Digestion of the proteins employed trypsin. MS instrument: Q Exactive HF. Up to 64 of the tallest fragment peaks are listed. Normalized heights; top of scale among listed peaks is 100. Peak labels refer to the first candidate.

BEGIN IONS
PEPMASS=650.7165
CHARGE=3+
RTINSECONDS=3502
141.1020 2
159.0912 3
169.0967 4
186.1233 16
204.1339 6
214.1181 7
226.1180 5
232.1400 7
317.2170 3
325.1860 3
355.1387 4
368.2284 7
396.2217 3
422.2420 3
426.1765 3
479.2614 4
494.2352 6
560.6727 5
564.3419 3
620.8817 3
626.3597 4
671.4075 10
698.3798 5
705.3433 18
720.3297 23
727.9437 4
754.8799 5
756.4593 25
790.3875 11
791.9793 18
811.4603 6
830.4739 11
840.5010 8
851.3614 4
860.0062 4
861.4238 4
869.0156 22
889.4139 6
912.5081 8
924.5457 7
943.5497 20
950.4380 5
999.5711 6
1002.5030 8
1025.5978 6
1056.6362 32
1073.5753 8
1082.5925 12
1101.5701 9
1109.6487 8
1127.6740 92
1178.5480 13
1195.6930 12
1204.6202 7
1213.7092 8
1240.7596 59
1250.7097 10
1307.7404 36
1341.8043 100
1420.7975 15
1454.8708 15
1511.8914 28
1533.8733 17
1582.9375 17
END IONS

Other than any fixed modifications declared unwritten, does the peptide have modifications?
No, there is none to report.

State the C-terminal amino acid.
K = lysine.

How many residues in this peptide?
Peptide length = 19 residues.

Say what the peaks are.
m/z 204.13: y2
m/z 317.22: y3
m/z 830.47: y7
m/z 943.55: y8
m/z 1056.64: y9
m/z 1127.67: y10
m/z 564.34: y10(2+)
m/z 1240.76: y11
m/z 620.88: y11(2+)
m/z 1341.80: y12
m/z 671.41: y12(2+)
m/z 1454.87: y13
m/z 727.94: y13(2+)
m/z 1511.89: y14
m/z 756.46: y14(2+)
m/z 1582.94: y15
m/z 791.98: y15(2+)
m/z 840.50: y16(2+)
m/z 560.67: y16(3+)
m/z 869.02: y17(2+)
m/z 214.12: b2
m/z 1109.65: y10-H2O
m/z 860.01: y17-H2O(2+)
m/z 186.12: a2
m/z 141.10: int. PA-CO
m/z 169.10: int. PA
m/z 226.12: int. GPA
m/z 325.19: int. VGPA

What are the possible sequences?
1. NVGPAGLTIAIIREDLIGK | 99%